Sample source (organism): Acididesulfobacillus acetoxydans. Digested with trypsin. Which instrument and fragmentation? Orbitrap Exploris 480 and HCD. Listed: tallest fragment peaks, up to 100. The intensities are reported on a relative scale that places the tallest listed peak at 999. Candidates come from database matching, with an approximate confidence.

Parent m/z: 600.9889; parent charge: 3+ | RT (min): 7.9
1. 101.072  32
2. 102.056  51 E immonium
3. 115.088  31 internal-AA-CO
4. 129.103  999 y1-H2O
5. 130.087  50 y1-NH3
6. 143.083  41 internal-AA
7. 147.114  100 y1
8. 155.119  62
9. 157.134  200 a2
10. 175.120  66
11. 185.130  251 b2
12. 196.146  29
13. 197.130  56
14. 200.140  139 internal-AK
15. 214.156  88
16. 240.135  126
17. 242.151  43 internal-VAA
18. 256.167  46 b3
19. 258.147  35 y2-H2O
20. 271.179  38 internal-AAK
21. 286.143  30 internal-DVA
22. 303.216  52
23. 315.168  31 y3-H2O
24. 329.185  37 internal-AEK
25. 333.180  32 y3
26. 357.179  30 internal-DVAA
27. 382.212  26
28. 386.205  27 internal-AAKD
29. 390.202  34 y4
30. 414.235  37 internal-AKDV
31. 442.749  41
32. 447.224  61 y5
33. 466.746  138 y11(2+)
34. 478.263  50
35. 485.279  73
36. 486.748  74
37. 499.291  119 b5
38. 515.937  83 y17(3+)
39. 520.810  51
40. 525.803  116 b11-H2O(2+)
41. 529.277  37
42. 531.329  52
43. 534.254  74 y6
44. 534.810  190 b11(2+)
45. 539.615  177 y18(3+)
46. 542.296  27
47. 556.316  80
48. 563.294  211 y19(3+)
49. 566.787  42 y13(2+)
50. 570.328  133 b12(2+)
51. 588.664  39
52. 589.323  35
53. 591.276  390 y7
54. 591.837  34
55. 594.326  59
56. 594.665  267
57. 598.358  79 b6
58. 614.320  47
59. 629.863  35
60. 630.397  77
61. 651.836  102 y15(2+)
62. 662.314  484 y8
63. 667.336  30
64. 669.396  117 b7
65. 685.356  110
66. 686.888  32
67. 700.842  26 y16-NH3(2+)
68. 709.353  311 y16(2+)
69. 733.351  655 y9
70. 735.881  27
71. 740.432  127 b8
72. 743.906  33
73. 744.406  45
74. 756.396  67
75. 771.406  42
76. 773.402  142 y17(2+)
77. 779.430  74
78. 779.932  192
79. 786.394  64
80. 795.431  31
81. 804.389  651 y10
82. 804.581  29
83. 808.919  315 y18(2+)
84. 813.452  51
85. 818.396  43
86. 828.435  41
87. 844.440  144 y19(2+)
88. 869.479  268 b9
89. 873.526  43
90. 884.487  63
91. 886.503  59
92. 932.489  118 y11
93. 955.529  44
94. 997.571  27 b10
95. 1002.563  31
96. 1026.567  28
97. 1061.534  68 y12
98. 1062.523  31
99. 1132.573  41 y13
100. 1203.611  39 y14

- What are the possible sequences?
  1. LAAKDVAAEKAAAGSGGGEK [near certain, 99%]